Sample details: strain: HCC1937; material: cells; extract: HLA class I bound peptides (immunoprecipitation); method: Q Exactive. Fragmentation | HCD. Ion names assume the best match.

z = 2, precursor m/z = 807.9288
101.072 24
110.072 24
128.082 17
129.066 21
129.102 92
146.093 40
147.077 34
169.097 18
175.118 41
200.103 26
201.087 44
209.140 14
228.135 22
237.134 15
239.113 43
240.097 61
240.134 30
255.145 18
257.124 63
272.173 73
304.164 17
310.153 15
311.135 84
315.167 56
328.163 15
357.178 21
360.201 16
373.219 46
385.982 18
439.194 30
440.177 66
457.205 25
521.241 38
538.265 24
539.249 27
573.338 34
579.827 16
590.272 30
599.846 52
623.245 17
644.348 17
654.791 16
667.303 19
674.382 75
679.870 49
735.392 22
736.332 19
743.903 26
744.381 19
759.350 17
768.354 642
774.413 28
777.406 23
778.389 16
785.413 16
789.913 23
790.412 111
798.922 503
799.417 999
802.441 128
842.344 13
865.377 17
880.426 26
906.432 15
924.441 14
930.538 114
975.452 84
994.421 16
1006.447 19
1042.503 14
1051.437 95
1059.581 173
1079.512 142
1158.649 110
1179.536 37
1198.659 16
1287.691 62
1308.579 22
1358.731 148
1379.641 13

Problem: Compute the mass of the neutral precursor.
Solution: The m/z less the proton mass (1.00728), all multiplied by 2, is 1613.843 Da.

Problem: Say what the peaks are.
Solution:
y1 175.118
y2 272.173
y3 373.219
y5 573.338
y6 674.382
y7 802.441
y8 930.538
y9 1059.581
y10 1158.649
y10++ 579.827
y11 1287.691
y11++ 644.348
y12 1358.731
y12++ 679.870
y13++ 743.903
b2 257.124
b3 328.163
b4 457.205
y2-NH3 255.145
y7-NH3 785.413
y13-NH3++ 735.392
b2-H2O 239.113
b2-NH3 240.097
b3-H2O 310.153
b3-NH3 311.135
b4-H2O 439.194
b4-NH3 440.177
b5-H2O 538.265
b5-NH3 539.249
b6-H2O 667.303
b8-NH3 924.441
a1 101.072
precursor-H2O++ 798.922
precursor-NH3++ 799.417
QA internal 200.103
AE internal 201.087

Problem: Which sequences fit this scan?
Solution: QQAEVEKQTSLTPR, very high, 99%